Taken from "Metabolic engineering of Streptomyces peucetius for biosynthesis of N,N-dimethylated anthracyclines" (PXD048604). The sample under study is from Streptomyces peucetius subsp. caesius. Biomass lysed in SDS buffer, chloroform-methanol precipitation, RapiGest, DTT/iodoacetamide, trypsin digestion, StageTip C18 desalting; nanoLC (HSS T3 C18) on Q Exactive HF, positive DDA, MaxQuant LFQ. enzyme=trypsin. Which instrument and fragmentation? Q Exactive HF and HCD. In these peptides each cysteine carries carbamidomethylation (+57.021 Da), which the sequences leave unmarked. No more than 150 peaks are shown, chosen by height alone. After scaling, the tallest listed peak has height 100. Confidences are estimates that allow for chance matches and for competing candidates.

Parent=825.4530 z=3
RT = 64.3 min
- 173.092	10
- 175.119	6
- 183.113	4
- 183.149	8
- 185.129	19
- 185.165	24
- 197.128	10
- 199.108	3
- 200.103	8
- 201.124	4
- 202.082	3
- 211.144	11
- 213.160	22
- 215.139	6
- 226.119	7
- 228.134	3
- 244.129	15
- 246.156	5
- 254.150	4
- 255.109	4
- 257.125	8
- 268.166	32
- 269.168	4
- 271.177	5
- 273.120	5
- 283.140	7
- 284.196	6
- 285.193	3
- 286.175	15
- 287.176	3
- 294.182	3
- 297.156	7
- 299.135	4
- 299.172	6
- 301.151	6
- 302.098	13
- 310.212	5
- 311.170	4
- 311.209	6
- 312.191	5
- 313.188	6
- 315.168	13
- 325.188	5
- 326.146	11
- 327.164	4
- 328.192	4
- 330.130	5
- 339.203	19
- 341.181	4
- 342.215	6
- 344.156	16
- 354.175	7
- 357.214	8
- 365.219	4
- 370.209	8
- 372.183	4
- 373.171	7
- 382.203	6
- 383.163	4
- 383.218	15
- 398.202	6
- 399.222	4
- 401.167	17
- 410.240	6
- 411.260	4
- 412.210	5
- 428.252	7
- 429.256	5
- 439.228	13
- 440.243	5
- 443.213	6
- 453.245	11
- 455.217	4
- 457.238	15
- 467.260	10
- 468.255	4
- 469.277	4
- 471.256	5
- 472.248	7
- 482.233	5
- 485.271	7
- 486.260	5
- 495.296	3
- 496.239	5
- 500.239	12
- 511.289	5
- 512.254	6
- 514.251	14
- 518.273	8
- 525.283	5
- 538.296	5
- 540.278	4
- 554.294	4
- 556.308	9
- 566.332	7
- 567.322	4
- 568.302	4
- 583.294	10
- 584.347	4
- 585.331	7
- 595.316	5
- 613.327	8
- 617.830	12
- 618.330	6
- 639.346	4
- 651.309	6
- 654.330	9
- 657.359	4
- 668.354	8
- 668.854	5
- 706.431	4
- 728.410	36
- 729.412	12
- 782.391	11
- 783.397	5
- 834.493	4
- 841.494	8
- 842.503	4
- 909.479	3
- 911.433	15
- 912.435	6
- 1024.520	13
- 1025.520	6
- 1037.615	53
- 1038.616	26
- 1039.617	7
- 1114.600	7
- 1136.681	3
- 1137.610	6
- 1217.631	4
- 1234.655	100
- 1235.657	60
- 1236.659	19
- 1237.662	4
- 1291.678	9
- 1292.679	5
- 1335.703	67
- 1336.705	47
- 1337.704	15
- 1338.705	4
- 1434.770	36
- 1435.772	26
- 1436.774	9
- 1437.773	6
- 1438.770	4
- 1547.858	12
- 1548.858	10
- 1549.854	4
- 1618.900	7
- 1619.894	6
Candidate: ALTAAGVSGGAALVTPLLEQAAEHAR
Confidence in the match: confident, 99%
Mods: none
Chemical formula: C107H180N32O35
Monoisotopic mass: 2473.3289 Da
Mass error: +3.3 ppm
Matched intensity: 58%
Backbone bonds with an ion: 21 of 25
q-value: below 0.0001
Stretches of unproven order: A1-L2, S8-A11
Fragment annotation:
y11: 1234.66
y12: 1335.70
y11 iso1: 1235.66
y12 iso1: 1336.71
y13: 1434.77
b3-H2O: 268.17
y13 iso1: 1435.77
b4-H2O: 339.20
y11 iso2: 1236.66
b2: 185.13
TAA internal: 244.13
y8: 911.43
b3: 286.18
y12 iso2: 1337.70
y3: 383.22
y9: 1024.52
AGVS internal: 315.17
y14: 1547.86
y11++: 617.83
PL internal: 211.14
y7: 782.39
y14 iso1: 1548.86
LT-H2O internal: 197.13
b6-H2O: 467.26
TA internal: 173.09
y5: 583.29
y13 iso2: 1436.77
y6: 654.33
y12++: 668.35
GGAA internal: 257.13
b4: 357.21
PL-CO internal: 183.15
QA internal: 200.10
TAA-H2O internal: 226.12
y15: 1618.90
b5: 428.25
b7-H2O: 566.33
b6: 485.27
b5-H2O: 410.24
y9 iso1: 1025.52
y4: 512.25
y15 iso1: 1619.89
TAAG internal: 301.15
y11++ iso1: 618.33
y8 iso1: 912.44
AAGV internal: 299.17
LT internal: 215.14
y1: 175.12
GAAL internal: 313.19
y10: 1137.61
y12++ iso1: 668.85
y7 iso1: 783.40
SGGA internal: 273.12
TPL internal: 312.19
y2: 246.16
b3-H2O iso1: 269.17
y14 iso2: 1549.85
y11-NH3: 1217.63
y11 iso3: 1237.66
VT internal: 201.12
y12 iso3: 1338.71
LVTP internal: 411.26
b7: 584.35
VT-H2O internal: 183.11
AGV internal: 228.13
SGG internal: 202.08
b12-H2O: 909.48
b3 iso1: 287.18
TP internal: 199.11
TPL-H2O internal: 294.18
Further peaks fit a co-eluting peptide: IVADDVPVLPLWQGK, charge 2, m/z 825.47; its peaks: b2 213.16, b3 284.20, b4 399.22, b5 514.25, y4 518.27, y6 728.41, y7 841.49, y9 1037.62, y10 1136.68, y13 1437.77